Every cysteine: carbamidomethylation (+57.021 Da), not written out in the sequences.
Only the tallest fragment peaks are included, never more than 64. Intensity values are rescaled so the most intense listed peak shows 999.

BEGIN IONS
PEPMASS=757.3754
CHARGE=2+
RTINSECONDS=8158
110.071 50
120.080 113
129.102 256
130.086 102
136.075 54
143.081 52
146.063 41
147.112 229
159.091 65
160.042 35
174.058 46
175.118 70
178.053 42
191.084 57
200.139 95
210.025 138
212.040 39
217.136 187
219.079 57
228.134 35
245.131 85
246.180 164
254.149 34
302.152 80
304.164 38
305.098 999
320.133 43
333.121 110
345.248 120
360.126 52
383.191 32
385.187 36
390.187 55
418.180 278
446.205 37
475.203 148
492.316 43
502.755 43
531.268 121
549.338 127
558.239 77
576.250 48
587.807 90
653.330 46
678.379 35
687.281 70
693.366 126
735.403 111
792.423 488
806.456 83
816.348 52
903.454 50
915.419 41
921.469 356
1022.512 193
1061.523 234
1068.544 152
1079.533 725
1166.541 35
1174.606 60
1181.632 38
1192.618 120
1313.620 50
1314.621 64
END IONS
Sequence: SMNLFDLGGQYLR [confident, 99%]
Modifications: none | Chemical formula: C67H104N18O20S | Matched intensity: 17% | Cleavages seen: 7 of 12 | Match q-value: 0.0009 | Precursor neutral mass: 1512.736 Da | Order not shown by the fragments: S1-M2, G8-L12
Identified fragments: {"921.469": "y8", "1068.544": "y9", "693.366": "y6", "120.080": "F immonium", "333.121": "b3", "806.456": "y7", "175.118": "y1", "191.084": "a2", "219.079": "b2", "136.075": "Y immonium", "576.250": "b5-NH3", "1181.632": "y10", "446.205": "b4"}

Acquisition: The study's record names Homo sapiens and Mus musculus. The peptides come from proteins digested with trypsin. Mass spectrometer: Q Exactive.